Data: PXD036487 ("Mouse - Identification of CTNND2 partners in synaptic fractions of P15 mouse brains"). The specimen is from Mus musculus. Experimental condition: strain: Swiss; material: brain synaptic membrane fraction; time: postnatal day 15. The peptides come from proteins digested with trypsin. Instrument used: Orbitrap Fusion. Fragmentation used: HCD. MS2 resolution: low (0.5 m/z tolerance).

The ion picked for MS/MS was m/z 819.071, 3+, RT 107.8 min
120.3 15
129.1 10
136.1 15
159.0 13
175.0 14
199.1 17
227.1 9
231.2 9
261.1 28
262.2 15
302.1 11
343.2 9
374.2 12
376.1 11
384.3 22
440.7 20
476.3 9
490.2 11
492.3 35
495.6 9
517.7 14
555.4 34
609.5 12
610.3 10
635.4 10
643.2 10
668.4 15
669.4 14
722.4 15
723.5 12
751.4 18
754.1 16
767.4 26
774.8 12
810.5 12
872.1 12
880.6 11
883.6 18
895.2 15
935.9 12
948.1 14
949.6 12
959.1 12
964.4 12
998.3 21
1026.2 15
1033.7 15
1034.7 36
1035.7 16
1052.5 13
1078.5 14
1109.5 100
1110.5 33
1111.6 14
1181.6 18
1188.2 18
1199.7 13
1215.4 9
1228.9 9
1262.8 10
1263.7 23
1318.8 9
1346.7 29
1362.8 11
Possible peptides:
1. RATPIEVLCESFPEEMATYLR (99%)
Mods: none; Molecular formula: C108H171N27O34S2; Monoisotopic mass: 2454.1923 Da; Matched intensity: 41%; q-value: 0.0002; Protein: Casein kinase I isoform gamma-2 (Csnk1g2, Q8BVP5); Protein positions: 272-292; Residues whose order the peaks leave open: R1-I5, E10-S11, E15-L20
Marked peaks:
y1: 175.0
y7: 883.6
y9: 1109.5
y9++: 555.4
y16++: 959.1
b6: 668.4
b7: 767.4
b7++: 384.3
b8: 880.6
b8++: 440.7
b9++: 492.3
b11: 1199.7
b12: 1346.7
b13++: 722.4
a1: 129.1
imm(F): 120.3
imm(Y): 136.1
y9 iso1: 1110.5